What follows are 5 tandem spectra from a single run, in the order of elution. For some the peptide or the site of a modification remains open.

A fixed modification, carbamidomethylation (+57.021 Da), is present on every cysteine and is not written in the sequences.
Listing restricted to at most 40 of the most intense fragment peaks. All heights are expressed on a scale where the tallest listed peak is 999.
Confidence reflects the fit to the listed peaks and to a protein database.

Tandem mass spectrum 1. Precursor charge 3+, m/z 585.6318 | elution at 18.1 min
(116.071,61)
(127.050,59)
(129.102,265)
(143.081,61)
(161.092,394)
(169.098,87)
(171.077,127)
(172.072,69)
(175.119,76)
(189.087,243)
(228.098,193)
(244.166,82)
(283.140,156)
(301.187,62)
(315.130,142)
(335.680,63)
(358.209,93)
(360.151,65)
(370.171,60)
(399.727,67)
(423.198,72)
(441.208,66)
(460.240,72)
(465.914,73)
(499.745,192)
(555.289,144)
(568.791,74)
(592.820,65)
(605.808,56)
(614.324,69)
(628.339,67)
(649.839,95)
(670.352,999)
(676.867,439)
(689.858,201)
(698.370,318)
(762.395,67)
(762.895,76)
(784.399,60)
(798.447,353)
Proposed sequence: TSGNPAN[+0.9840]SARKPGSAGGPK, probability 98%
Assigned peaks: 244.166 [y2], 301.187 [y3], 358.209 [y4], 670.352 [y8], 335.680 [y8^2], 798.447 [y9], 399.727 [y9^2], 614.324 [y13^2], 649.839 [y14^2], 698.370 [y15^2], 189.087 [b2], 360.151 [b4], 129.102 [y1-18], 555.289 [y7-18], 605.808 [y13-17^2], 689.858 [y15-17^2], 171.077 [b2-18], 228.098 [b3-18], 161.092 [a2], 169.098 [internal-PA], 172.072 [internal-GN], 283.140 [internal-NPA], 370.171 [internal-PGSAG]

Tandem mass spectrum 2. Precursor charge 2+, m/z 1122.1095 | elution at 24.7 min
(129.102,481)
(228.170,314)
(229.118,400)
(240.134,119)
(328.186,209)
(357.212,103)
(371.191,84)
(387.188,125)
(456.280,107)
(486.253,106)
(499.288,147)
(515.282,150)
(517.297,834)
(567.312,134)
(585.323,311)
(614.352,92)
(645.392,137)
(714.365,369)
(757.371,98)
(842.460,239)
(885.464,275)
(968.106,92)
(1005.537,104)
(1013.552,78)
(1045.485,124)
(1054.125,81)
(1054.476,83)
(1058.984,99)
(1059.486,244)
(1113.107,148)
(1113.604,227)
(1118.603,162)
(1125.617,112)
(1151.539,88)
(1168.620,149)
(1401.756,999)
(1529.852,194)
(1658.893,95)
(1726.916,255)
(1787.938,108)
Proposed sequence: VEVKEEKPSVSKEEKPSVSK, probability 99%
Assigned peaks: 517.297 [y5], 645.392 [y6], 1118.603 [y10], 1401.756 [y13], 1529.852 [y14], 1658.893 [y15], 1787.938 [y16], 229.118 [b2], 328.186 [b3], 456.280 [b4], 585.323 [b5], 714.365 [b6], 842.460 [b7], 1125.617 [b10], 1726.916 [b15], 1005.537 [b18^2], 129.102 [y1-18], 499.288 [y5-18], 885.464 [y8-18], 1013.552 [y9-18], 567.312 [b5-18], 1113.107 [parent-18^2], 1113.604 [parent-17^2], 228.170 [internal-VK], 357.212 [internal-EVK], 371.191 [internal-PSVS], 387.188 [internal-KEE], 486.253 [internal-EVKE], 515.282 [internal-KEEK]

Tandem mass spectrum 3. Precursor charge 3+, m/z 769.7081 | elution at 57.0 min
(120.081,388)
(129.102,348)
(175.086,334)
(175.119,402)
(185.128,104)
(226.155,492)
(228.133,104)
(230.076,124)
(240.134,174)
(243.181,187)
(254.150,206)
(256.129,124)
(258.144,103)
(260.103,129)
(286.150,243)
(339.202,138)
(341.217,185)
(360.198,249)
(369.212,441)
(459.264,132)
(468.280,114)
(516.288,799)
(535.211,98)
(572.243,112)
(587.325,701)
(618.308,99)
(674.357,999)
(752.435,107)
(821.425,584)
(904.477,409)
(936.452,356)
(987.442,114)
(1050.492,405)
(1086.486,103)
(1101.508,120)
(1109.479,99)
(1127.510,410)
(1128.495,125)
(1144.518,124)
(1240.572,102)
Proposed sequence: RLTGFHETSN[+0.9840]INDFSAGVANR, probability 70%; alternatively R[+0.9840]LTGFHETSNINDFSAGVANR, probability 25%
Same sequence; the site is what is uncertain.
Assigned peaks for the first candidate: 175.119 [y1], 360.198 [y3], 459.264 [y4], 516.288 [y5], 587.325 [y6], 674.357 [y7], 821.425 [y8], 936.452 [y9], 1050.492 [y10], 1127.510 [b10-17], 228.133 [internal-IN], 230.076 [internal-ND], 120.081 [imm(F)]

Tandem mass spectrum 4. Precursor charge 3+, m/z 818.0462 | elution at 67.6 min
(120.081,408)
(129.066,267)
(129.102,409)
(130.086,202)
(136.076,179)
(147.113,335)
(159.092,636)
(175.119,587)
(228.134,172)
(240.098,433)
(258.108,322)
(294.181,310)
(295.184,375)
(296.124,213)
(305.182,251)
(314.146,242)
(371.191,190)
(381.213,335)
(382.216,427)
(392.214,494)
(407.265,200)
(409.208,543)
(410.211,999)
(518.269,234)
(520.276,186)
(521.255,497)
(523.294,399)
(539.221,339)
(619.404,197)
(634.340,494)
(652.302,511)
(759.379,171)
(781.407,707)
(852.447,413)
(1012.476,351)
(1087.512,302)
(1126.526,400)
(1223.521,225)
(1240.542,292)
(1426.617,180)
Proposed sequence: EQGQNLARQ[+0.9840]WNNCAFLESSAK, probability 65%; alternatively EQGQNLARQWN[+0.9840]NCAFLESSAK, probability 20%; alternatively EQGQNLARQWNNCAFLESSAK via the M+1 peak, probability 5%
Assigned peaks for the first candidate: 147.113 [y1], 305.182 [y3], 392.214 [y4], 521.255 [y5], 634.340 [y6], 781.407 [y7], 852.447 [y8], 1012.476 [y9], 1126.526 [y10], 258.108 [b2], 129.102 [y1-18], 130.086 [y1-17], 240.098 [b2-18], 539.221 [b5-18], 652.302 [b6-18], 228.134 [internal-NL], 314.146 [internal-QGQ], 120.081 [imm(F)], 159.092 [imm(W)]

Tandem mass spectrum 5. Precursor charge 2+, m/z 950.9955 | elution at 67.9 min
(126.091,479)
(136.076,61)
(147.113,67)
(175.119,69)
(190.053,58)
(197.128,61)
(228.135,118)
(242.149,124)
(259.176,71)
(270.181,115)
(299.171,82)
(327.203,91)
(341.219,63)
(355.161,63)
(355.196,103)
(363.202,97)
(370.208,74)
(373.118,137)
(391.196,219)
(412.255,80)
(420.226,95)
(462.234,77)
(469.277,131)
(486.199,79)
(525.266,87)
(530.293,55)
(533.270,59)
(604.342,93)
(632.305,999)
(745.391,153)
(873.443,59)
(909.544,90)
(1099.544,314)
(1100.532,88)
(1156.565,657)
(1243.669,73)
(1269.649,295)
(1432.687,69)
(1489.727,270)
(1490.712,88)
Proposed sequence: AAVK[+42.0106]GYLGPEQLPDCLK, probability 80%; alternatively [+42.0106]-AAVKGYLGPEQLPDCLK, probability 15%
Same sequence; the site is what is uncertain.
Assigned peaks for the first candidate: 147.113 [y1], 420.226 [y3], 632.305 [y5], 745.391 [y6], 873.443 [y7], 1099.544 [y9], 1156.565 [y10], 1269.649 [y11], 1489.727 [y13], 242.149 [b3], 412.255 [b4], 469.277 [b5], 228.135 [internal-K[+42.0106]G], 270.181 [internal-VK[+42.0106]], 327.203 [internal-VK[+42.0106]G], 341.219 [internal-AVK[+42.0106]], 355.161 [internal-PEQ], 373.118 [internal-PDC], 391.196 [internal-K[+42.0106]GY], 486.199 [internal-LPDC], 126.091 [imm(K(ac)-17)], 136.076 [imm(Y)]

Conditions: Material from Homo sapiens was analysed. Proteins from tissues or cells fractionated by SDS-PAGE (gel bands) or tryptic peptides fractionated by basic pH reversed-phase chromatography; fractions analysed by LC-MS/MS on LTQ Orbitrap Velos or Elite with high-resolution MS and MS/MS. Sample conditions: clinical group: histologically normal; time: adult; material: spinal cord; extract: basic reversed-phase peptide fractionation; method: basic reversed-phase fractionation, LTQ Orbitrap Elite; fraction: 12. The protein sample was treated with trypsin for digestion. The method of fragmentation was HCD.